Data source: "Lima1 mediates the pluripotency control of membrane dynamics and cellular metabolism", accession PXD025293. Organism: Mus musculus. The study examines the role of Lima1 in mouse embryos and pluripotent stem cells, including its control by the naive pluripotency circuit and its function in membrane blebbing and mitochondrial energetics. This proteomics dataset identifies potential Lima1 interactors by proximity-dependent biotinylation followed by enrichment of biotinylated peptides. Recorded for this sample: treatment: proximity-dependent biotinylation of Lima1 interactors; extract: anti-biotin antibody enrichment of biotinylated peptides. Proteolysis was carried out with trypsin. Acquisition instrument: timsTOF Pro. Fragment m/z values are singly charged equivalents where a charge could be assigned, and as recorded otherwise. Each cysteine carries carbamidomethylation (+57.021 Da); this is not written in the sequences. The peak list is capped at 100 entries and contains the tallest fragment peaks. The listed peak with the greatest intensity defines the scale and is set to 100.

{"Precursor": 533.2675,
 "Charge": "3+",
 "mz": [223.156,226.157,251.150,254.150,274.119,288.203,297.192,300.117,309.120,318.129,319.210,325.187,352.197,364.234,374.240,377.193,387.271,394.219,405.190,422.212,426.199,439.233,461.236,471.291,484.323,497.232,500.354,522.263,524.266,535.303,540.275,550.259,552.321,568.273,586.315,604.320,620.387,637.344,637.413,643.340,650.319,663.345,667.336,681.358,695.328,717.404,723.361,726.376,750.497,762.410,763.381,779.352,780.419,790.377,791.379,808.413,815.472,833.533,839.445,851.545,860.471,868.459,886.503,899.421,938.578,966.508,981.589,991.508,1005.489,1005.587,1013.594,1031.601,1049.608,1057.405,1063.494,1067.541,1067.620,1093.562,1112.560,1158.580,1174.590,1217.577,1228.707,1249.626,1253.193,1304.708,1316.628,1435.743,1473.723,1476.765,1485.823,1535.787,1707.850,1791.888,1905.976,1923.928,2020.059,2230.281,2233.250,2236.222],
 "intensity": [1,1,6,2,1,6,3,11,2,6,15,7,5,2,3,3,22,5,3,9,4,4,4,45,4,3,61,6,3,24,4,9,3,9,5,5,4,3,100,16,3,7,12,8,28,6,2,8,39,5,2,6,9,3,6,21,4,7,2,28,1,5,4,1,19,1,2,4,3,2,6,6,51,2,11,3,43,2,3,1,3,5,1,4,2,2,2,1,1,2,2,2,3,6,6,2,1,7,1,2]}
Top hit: GNIHICLM[Oxidation]GDPGVAK [very strong, 99%]
Modified residues: oxidation on M8; Calculated monoisotopic mass: 1596.7752 Da; Bonds covered: 8 of 14; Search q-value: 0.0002; Source protein: DNA replication licensing factor MCM7 (Mcm7, Q61881); Location: 373-387; Organism: Mus musculus; Measured neutral mass: 1596.781 Da; Residues the ladder does not order: G1-H4, G12-K15
Marked peaks: 374.24 -> y4, 471.29 -> y5, 586.32 -> y6, 643.34 -> y7, 790.38 -> y8, 1063.49 -> y10, 422.21 -> b4, 535.30 -> b5, 695.33 -> b6, 808.41 -> b7, 726.38 -> y8-CH4SO, 1476.77 -> y14-CH4SO, 405.19 -> b4-NH3, 791.38 -> b7-NH3, 1217.58 -> b12-CH4SO, 394.22 -> a4, 667.34 -> a6, 780.42 -> a7, 254.15 -> int. PGV, 325.19 -> int. PGVA, 364.23 -> int. IHI, 524.27 -> int. IHIC